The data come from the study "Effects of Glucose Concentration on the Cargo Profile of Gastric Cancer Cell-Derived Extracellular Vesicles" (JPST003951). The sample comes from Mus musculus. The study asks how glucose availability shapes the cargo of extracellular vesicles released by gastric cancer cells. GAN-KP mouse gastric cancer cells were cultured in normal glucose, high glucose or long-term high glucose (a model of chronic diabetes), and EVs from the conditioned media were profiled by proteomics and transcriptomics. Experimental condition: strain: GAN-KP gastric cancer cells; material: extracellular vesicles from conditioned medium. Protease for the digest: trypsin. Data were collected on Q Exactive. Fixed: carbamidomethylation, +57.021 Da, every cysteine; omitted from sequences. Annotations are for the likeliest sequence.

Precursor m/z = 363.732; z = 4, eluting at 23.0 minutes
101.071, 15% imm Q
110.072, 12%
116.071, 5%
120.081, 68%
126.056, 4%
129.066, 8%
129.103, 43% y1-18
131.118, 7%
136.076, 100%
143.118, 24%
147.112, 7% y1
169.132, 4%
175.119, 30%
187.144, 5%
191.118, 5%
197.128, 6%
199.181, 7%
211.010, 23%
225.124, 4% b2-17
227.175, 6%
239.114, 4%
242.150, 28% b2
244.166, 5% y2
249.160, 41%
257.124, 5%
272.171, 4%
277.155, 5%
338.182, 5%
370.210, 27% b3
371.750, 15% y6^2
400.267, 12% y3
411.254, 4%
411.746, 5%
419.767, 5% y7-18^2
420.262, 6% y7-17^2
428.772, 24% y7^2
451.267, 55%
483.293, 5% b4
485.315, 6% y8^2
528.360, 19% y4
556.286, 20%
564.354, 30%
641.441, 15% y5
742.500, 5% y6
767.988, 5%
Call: IQQLLNTLKRPK (confident)
Formula: C65H118N20O17
Calculated monoisotopic mass: 1450.8984 Da
Explained intensity: 33%
Bonds covered: 10 of 11
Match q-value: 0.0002
Precursor neutral mass: 1450.899 Da
Stretches of unproven order: I1-Q2